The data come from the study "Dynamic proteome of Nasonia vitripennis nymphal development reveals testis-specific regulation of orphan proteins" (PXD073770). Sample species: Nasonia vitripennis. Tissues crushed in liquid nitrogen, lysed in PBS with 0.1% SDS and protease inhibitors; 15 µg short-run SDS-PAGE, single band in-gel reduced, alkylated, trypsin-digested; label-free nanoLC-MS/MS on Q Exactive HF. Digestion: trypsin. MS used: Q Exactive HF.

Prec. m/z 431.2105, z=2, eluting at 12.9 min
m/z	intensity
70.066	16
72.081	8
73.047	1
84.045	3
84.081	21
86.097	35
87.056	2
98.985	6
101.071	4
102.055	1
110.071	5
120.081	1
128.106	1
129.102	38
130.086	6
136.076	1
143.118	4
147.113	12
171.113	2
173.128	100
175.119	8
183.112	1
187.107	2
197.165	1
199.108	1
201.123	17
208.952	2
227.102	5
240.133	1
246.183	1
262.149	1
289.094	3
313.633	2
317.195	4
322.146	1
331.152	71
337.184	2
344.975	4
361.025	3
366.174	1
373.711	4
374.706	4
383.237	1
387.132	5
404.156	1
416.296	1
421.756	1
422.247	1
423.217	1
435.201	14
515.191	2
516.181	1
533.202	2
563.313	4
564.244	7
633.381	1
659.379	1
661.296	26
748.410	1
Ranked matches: {"SIPEC(cam)QK": 0.90}
Explained intensity: 81% | Observed mass: 860.406 Da | Order not shown by the fragments: S1-I2, C5-Q6
Peak identities:
m/z 173.128: a2
m/z 331.152: y5++
m/z 129.102: y1-H2O
m/z 86.097: immonium L/I
m/z 661.296: y5
m/z 84.081: immonium K-NH3
m/z 201.123: b2
m/z 70.066: immonium P
m/z 435.201: y3
m/z 147.113: y1
m/z 564.244: y4
m/z 130.086: y1-NH3
m/z 387.132: int(PEC(cam))
m/z 227.102: int(PE)
m/z 101.071: immonium Q
m/z 84.045: immonium E-H2O
m/z 289.094: int(C(cam)Q)
m/z 515.191: int(PEC(cam)Q)
m/z 199.108: int(PE-CO)
m/z 102.055: immonium E
m/z 322.146: y5-H2O++
m/z 183.112: b2-H2O